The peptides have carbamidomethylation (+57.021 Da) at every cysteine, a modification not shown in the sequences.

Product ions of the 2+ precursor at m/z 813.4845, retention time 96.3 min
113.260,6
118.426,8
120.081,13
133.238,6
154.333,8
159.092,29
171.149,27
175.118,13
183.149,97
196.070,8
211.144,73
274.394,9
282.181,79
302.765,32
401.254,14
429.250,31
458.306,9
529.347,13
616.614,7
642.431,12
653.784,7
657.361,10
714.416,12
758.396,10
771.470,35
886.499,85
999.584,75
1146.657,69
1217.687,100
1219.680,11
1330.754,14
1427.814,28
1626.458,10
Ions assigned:
- 175.118: y1 +R
- 458.306: y4 +ALV
- 529.347: y5 +A
- 642.431: y6 +L
- 771.470: y7 +E
- 886.499: y8 +D
- 999.584: y9 +L
- 1146.657: y10 +F
- 1217.687: y11 +A
- 1330.754: y12 +L
- 1427.814: y13 +P
- 714.416: y13^2+
- 171.149: a2
- 183.149: internal-PL-CO
- 211.144: internal-PL
- 282.181: internal-PLA
- 429.250: internal-PLAF
- 657.361: internal-PLAFLD
- 120.081: imm(F)
Match: VVPLAFLDELAALVR 99%
PTMs: none; Molecular formula: C77H128N18O20; Matched intensity: 83%; Bond coverage: 11 of 14; Source protein: LD34157p (Dmel\CG10184, Q9VCK6); Position in protein: 152-166; Taxon: Drosophila melanogaster; Residues whose order the peaks leave open: A12-V14

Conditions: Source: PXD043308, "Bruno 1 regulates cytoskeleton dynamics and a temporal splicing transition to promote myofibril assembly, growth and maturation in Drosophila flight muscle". The sample was obtained from Drosophila melanogaster. Sample details: material: flight muscle. Peptides were produced with trypsin as the protease. Fragmentation: HCD; instrument: Q Exactive HF.